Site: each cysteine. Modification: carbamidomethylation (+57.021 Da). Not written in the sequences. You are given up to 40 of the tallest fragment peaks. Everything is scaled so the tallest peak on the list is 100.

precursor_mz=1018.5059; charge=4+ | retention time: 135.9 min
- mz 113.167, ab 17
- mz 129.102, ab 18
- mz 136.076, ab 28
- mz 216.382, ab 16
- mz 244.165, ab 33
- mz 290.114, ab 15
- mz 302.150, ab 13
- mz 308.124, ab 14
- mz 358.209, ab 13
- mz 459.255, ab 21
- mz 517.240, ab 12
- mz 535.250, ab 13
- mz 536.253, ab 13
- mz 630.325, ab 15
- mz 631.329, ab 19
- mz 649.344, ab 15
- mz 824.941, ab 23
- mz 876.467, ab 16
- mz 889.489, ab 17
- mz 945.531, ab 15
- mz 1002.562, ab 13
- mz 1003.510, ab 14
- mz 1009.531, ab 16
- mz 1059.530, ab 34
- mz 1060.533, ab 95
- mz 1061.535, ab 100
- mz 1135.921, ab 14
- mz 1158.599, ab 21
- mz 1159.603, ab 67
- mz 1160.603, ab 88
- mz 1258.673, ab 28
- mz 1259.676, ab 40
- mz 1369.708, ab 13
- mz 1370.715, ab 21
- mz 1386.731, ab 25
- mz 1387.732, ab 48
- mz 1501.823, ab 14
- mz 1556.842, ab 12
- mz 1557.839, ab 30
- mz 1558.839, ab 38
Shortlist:
  GSYMEVEDNRSQVETDDLILKPGVVHVIDVDRGEEK - possible
Measured neutral mass: 4069.994 Da
Fragment assignments: y9 = 1060.533, y10 = 1159.603, y15(2+) = 824.941, y17(2+) = 945.531, b3 = 308.124, y1-H2O = 129.102, b3-H2O = 290.114, Y immonium = 136.076, y9 iso1 = 1061.535, y10 iso1 = 1160.603

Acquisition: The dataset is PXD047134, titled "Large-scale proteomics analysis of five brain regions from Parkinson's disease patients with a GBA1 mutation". The sample was sourced from Homo sapiens. Sample conditions: material: brain tissue; clinical group: idiopathic Parkinson's disease. The enzyme used for digestion was trypsin. Spectra were acquired by HCD fragmentation; the instrument was Q Exactive HF.